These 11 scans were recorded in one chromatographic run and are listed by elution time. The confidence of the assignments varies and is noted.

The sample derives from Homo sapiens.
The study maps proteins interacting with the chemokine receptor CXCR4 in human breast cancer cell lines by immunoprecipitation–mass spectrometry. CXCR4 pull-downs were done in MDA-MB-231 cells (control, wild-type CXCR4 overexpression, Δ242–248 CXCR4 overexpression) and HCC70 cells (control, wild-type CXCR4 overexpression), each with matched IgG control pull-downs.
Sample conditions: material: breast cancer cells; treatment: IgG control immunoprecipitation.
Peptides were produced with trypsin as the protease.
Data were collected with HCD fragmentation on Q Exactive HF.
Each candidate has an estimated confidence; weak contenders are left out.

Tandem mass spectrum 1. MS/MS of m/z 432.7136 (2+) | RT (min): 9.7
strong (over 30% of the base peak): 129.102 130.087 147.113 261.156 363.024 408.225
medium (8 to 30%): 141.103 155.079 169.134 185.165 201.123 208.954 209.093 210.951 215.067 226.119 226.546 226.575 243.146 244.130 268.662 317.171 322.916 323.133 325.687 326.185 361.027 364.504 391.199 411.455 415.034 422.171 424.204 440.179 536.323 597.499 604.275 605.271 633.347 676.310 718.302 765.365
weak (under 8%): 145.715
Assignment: [+27.9949]-ADNKFNK, 0.90
Matched peaks: y_1+ +K (147.113); y_2+ +N (261.156); y_3+ +F (408.225); y_4+ +K (536.323); y_4++ (268.662); y_5++ +N (325.687); b_2+ +[+27.9949]-AD (215.067); b_5+ +NKF (604.275); y_1-H2O+ (129.102); y_1-NH3+ (130.087); y_2-H2O+ (243.146); y_2-NH3+ (244.130); y_3-NH3+ (391.199); y_5-NH3+ (633.347); y_5-NH3++ (317.171); b_4-NH3+ (440.179); prec-NH3++ (424.204)

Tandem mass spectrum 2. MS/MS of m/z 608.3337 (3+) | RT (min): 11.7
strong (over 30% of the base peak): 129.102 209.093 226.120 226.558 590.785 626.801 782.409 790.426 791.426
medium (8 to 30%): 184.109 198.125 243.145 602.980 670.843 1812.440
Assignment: KKALEISHQWYQYK as its M+1 isotope, 0.35
Matched peaks: y_9++ (626.801); b_2++ +KK (129.102)

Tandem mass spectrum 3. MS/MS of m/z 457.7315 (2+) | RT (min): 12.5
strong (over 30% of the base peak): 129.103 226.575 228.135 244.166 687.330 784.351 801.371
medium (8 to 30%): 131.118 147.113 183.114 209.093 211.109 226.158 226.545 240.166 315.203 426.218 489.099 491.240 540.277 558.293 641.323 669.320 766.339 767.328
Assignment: LNES[+27.9949]QAPK, 0.90
Matched peaks: y_1+ +K (147.113); y_2+ +P (244.166); y_3+ +A (315.203); y_5+ +S[+27.9949]Q (558.293); y_6+ +E (687.330); y_7+ +N (801.371); b_2+ +LN (228.135); y_1-H2O+ (129.103); y_5-H2O+ (540.277); y_6-H2O+ (669.320); y_7-NH3+ (784.351); b_2-NH3+ (211.109)

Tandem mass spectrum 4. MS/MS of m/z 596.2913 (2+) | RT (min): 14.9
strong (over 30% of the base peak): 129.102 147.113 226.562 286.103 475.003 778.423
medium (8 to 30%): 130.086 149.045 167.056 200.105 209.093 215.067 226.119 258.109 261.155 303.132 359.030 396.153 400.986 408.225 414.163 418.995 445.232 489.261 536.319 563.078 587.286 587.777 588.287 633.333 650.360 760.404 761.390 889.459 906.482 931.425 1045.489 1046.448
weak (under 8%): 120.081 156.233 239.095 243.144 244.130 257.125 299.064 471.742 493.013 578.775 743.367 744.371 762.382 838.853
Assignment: [+27.9949]-ADAQQNKFNK, 0.90
Matched peaks: y_1+ +K (147.113); y_2+ +N (261.155); y_3+ +F (408.225); y_4+ +K (536.319); y_5+ +N (650.360); y_6+ +Q (778.423); y_7+ +Q (906.482); y_8++ +A (489.261); b_2+ +[+27.9949]-AD (215.067); b_3+ +A (286.103); b_4+ +Q (414.163); b_8+ (931.425); y_1-H2O+ (129.102); y_1-NH3+ (130.086); y_2-H2O+ (243.144); y_2-NH3+ (244.130); y_5-NH3+ (633.333); y_6-NH3+ (761.390); y_7-NH3+ (889.459); y_7-NH3++ (445.232); b_4-H2O+ (396.153); a_3+ (258.109); prec-H2O++ (587.286); prec-NH3++ (587.777); int AQ (200.105); int QQ (257.125); immonium F (120.081)

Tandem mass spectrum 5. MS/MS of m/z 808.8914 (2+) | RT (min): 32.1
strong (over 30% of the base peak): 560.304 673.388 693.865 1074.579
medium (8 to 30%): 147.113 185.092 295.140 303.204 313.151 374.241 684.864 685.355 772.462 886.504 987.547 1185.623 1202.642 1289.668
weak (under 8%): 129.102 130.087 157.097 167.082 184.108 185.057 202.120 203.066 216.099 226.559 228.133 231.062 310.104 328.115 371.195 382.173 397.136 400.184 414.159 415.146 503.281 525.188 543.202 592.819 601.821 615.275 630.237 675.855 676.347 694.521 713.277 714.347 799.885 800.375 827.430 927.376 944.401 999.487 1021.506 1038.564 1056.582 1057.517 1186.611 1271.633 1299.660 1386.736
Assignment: DDPSQSTNVLGEAK[+27.9949]K, 0.90
Matched peaks: y_1+ +K (147.113); y_2+ +K[+27.9949] (303.204); y_3+ +A (374.241); y_4+ +E (503.281); y_5+ +G (560.304); y_6+ +L (673.388); y_7+ +V (772.462); y_8+ +N (886.504); y_9+ +T (987.547); y_10+ +S (1074.579); y_11+ +Q (1202.642); y_11++ (601.821); y_12+ +S (1289.668); y_13+ +P (1386.736); y_13++ (693.865); b_2+ +DD (231.062); b_3+ +P (328.115); b_4+ +S (415.146); b_5+ +Q (543.202); b_6+ +S (630.237); b_9+ +TNV (944.401); y_1-H2O+ (129.102); y_1-NH3+ (130.087); y_10-H2O+ (1056.582); y_11-NH3+ (1185.623); y_11-H2O++ (592.819); y_13-H2O++ (684.864); y_13-NH3++ (685.355); b_3-H2O+ (310.104); b_4-H2O+ (397.136); b_5-H2O+ (525.188); b_7-H2O+ (713.277); b_9-NH3+ (927.376); a_2+ (203.066); prec-H2O++ (799.885); prec-NH3++ (800.375); int PS-CO (157.097); int PS-H2O (167.082); int PS (185.092); int SQ (216.099); int AK[+27.9949] (228.133); int PSQ-H2O (295.140); int PSQ (313.151); int LGEA (371.195); int PSQS (400.184); int PSQSTN (615.275)

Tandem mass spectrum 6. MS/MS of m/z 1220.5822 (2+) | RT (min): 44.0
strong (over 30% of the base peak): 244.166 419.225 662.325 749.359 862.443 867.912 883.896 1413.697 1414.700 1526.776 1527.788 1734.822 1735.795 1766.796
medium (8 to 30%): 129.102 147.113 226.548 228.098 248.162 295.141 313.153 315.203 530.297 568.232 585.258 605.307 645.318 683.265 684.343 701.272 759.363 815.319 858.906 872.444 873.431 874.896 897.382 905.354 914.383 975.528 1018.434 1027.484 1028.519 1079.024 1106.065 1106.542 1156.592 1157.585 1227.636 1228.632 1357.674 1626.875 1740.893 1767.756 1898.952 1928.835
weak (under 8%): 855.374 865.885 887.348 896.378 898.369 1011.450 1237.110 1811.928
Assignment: DDPSQSANVLGEAQK[+27.9949]LNDSQAPK, 0.90
Matched peaks: y_1+ +K (147.113); y_2+ +P (244.166); y_3+ +A (315.203); y_5+ +SQ (530.297); y_6+ +D (645.318); y_7+ +N (759.363); y_8+ +L (872.444); y_9+ +K[+27.9949] (1028.519); y_10+ +Q (1156.592); y_11+ +A (1227.636); y_13+ +GE (1413.697); y_14+ +L (1526.776); b_7+ (701.272); b_8+ +N (815.319); b_9+ +V (914.383); b_10+ +L (1027.484); y_1-H2O+ (129.102); y_11-H2O++ (605.307); b_7-H2O+ (683.265); b_9-H2O+ (896.378); int PSQ-H2O (295.141); int PSQ (313.153); y_11+ 13C (1228.632); y_13+ 13C (1414.700)

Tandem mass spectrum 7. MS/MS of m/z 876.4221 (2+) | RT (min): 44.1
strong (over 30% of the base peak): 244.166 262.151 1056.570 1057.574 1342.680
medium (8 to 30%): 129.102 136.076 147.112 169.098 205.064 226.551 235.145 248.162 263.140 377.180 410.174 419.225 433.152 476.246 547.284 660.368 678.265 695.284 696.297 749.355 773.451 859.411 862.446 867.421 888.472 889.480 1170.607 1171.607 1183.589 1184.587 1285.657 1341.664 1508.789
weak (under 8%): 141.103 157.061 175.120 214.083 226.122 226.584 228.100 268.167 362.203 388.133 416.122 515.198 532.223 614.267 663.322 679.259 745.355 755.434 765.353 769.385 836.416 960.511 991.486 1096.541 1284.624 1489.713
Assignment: YVM[+15.9949]GNN[+0.9840]PADLLAVDSR, 0.60 or YVM[+15.9949]GN[+0.9840]NPADLLAVDSR, 0.25 or YVM[+15.9949]GNNPADLLAVDSR as its M+1 isotope, 0.15
Matched peaks under the best match: y_1+ +R (175.120); y_2+ +S (262.151); y_3+ +D (377.180); y_4+ +V (476.246); y_5+ +A (547.284); y_6+ +L (660.368); y_7+ +L (773.451); y_8+ +D (888.472); y_10+ +PA (1056.570); y_11+ +N[+0.9840] (1171.607); y_12+ +N (1285.657); y_13+ +G (1342.680); y_14+ +M[+15.9949] (1489.713); y_14++ (745.355); b_2+ +YV (263.140); b_3+ +M[+15.9949] (410.174); y_7-H2O+ (755.434); y_13-NH3++ (663.322); b_6-H2O+ (678.265); a_2+ (235.145); prec-H2O++ (867.421); int PA-CO (141.103); int PA (169.098); int M[+15.9949]G (205.064); immonium Y (136.076)

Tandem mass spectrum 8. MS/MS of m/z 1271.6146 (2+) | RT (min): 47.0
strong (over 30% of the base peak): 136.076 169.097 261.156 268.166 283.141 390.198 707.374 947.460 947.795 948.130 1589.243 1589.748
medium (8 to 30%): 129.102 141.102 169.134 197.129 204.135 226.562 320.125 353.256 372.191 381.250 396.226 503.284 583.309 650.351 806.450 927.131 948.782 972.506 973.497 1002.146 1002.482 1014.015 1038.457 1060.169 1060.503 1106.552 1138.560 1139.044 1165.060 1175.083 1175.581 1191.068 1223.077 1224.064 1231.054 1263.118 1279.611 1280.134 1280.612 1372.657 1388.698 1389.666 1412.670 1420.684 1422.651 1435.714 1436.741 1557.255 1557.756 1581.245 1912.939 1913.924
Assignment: YNGGINM[+15.9949]YVLLPENDLSEIENK as its M+1 isotope, 0.40 or YN[+0.9840]GGINM[+15.9949]YVLLPENDLSEIENK, 0.05
Deamidation and a 13C precursor both add about 1 Da.
Matched peaks under the best match: y_2+ +NK (261.156); y_3+ +E (390.198); y_4+ +I (503.284); y_8+ (947.460); y_1-H2O+ (129.102); y_3-H2O+ (372.191); immonium Y (136.076)

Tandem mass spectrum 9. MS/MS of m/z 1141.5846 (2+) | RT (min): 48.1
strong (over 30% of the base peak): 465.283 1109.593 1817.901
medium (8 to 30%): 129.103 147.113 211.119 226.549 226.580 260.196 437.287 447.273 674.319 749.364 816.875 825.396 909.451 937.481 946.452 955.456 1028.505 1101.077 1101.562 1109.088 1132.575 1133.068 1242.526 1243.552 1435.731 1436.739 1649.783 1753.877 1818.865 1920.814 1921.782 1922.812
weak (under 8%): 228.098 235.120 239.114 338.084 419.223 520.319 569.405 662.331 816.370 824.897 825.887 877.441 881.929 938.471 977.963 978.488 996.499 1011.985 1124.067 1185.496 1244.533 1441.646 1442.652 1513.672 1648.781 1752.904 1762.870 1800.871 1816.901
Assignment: IITHPNFNGN[-17.0265]TLDNDIM[+15.9949]LIK, 0.15 or IITHPNFNGNTLDN[-17.0265]DIM[+15.9949]LIK, 0.15
Too few site-determining ions to place the modification firmly.
Matched peaks under the best match: y_1+ +K (147.113); y_2+ +I (260.196); y_4+ +M[+15.9949]L (520.319); y_16+ (1817.901); y_16++ (909.451); y_17++ +H (977.963); y_18++ +T (1028.505); b_4+ (465.283); b_8+ (937.481); b_15+ (1649.783); b_15++ (825.396); b_16+ +I (1762.870); b_16++ (881.929); b_17++ +M[+15.9949] (955.456); b_18++ +L (1011.985); y_1-H2O+ (129.103); y_5-CH4SO+ (569.405); y_16-CH4SO+ (1753.877); y_16-NH3+ (1800.871); y_16-CH4SO++ (877.441); y_18-CH4SO++ (996.499); b_4-H2O+ (447.273); b_15-H2O++ (816.370); b_15-NH3++ (816.875); b_17-H2O++ (946.452); a_4+ (437.287); prec-CH4SO++ (1109.593); prec-H2O++ (1132.575); prec-NH3++ (1133.068)

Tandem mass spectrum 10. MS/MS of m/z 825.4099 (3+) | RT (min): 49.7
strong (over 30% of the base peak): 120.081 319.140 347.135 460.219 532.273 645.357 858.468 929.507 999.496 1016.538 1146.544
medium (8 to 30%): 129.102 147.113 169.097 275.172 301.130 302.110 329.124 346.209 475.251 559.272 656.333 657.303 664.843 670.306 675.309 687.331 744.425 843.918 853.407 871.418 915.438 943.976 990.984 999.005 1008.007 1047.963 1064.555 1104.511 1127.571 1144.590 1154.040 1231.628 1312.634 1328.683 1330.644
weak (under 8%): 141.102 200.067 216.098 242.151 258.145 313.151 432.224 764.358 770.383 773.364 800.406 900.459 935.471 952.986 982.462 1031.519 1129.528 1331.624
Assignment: [+27.9949]-NGFIQSLKDDPSQSANVLGEAQK, 0.85
Matched peaks: y_1+ +K (147.113); y_2+ +Q (275.172); y_3+ +A (346.209); y_4+ +E (475.251); y_5+ +G (532.273); y_6+ +L (645.357); y_7+ +V (744.425); y_8+ +N (858.468); y_9+ +A (929.507); y_10+ +S (1016.538); y_11+ +Q (1144.590); y_12+ +S (1231.628); y_13+ +P (1328.683); y_13++ (664.843); y_16++ +KDD (843.918); y_17++ +L (900.459); y_18++ +S (943.976); y_19++ +Q (1008.007); y_20++ +I (1064.555); b_2+ +[+27.9949]-NG (200.067); b_3+ +F (347.135); b_4+ +I (460.219); b_6+ +QS (675.309); b_9+ +LKD (1031.519); b_10+ +D (1146.544); b_14++ (773.364); b_17++ +ANV (915.438); y_1-H2O+ (129.102); y_2-NH3+ (258.145); y_11-NH3+ (1127.571); y_13-NH3++ (656.333); y_18-NH3++ (935.471); y_19-H2O++ (999.005); b_3-H2O+ (329.124); b_6-H2O+ (657.303); b_7-H2O+ (770.383); b_14-H2O++ (764.358); a_3+ (319.140); a_4+ (432.224); int QS (216.098); int IQ (242.151); int PSQ (313.151); immonium F (120.081)

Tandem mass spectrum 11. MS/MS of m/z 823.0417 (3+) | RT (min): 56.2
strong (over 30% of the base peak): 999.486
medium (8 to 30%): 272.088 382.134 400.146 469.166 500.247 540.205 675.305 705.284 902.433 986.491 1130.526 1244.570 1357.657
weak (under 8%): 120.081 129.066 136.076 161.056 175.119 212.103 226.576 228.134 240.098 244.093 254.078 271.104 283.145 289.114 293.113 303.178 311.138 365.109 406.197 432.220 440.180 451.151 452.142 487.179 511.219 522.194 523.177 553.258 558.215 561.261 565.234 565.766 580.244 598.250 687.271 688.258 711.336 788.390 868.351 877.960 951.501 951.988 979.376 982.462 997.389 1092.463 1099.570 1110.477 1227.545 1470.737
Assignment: [+27.9949]-DQQSAFYEILNMPNLNEEQR, 0.75
Matched peaks: y_1+ +R (175.119); y_2+ +Q (303.178); y_3+ +E (432.220); y_4+ +E (561.261); y_5+ +N (675.305); y_6+ +L (788.390); y_7+ +N (902.433); y_8+ +P (999.486); y_8++ (500.247); y_9+ +M (1130.526); y_9++ (565.766); y_10+ +N (1244.570); y_11+ +L (1357.657); y_12+ +I (1470.737); b_2+ +[+27.9949]-DQ (272.088); b_3+ +Q (400.146); b_4+ +S (487.179); b_5+ +A (558.215); b_6+ +F (705.284); b_7+ +Y (868.351); b_8+ +E (997.389); b_9+ +I (1110.477); y_8-NH3+ (982.462); y_10-NH3+ (1227.545); b_2-H2O+ (254.078); b_3-H2O+ (382.134); b_4-H2O+ (469.166); b_5-H2O+ (540.205); b_6-H2O+ (687.271); b_6-NH3+ (688.258); b_8-H2O+ (979.376); b_9-H2O+ (1092.463); a_2+ (244.093); int PN (212.103); int LN (228.134); int FY-CO (283.145); int YE (293.113); int FY (311.138); int YEI (406.197); int FYE (440.180); int AFYE (511.219); immonium F (120.081); immonium Y (136.076)